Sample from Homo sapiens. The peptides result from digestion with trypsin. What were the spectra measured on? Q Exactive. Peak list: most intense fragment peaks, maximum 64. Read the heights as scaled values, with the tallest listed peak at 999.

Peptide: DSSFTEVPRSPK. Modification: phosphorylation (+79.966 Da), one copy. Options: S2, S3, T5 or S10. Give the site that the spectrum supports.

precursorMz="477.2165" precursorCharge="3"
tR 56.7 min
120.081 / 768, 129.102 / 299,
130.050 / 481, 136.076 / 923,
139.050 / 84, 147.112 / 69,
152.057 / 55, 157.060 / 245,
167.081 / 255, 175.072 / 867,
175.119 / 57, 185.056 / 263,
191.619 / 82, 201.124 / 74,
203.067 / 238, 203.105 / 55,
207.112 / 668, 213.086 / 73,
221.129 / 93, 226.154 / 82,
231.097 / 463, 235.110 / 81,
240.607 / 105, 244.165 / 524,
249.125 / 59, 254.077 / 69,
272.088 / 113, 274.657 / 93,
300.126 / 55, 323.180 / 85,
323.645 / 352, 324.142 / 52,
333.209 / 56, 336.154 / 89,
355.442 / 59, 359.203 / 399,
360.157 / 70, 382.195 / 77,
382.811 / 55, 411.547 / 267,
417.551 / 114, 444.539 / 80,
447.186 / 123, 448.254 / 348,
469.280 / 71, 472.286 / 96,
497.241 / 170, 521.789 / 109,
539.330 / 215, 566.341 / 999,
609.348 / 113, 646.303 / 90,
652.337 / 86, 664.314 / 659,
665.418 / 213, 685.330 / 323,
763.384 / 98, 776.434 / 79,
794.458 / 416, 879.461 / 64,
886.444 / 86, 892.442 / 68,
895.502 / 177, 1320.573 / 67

The site of modification is S10; the peptide is DSSFTEVPRS[Phospho]PK. The evidence from y6(2+) at 382.195, y5 at 664.314 and y6 at 763.384 fits S10 and not T5. y8(2+) at 497.241, y5 at 664.314 and y6 at 763.384 will fit S10 but will not fit S3. Placement on S10 fits b2 at 203.067, y8(2+) at 497.241 and y5 at 664.314; placement on S2 does not.

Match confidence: 99%
Fragment assignments: y1 at 147.112 | y2 at 244.165 | y5 at 664.314 | y6 at 763.384 | y6(2+) at 382.195 | y8(2+) at 497.241 | b2 at 203.067 | y1-H2O at 129.102 | y2-H2O at 226.154 | y5-H3PO4 at 566.341 | y5-H2O at 646.303 | y6-H3PO4(2+) at 333.209 | y7-H3PO4 at 794.458 | y8-H3PO4 at 895.502 | y8-H3PO4(2+) at 448.254 | y9-H3PO4(2+) at 521.789 | b2-H2O at 185.056 | b3-H2O at 272.088 | a2 at 175.072 | internal TE-H2O at 213.086 | internal FT-CO at 221.129 | internal TE at 231.097 | internal FT at 249.125 | internal SFT at 336.154 | imm. F at 120.081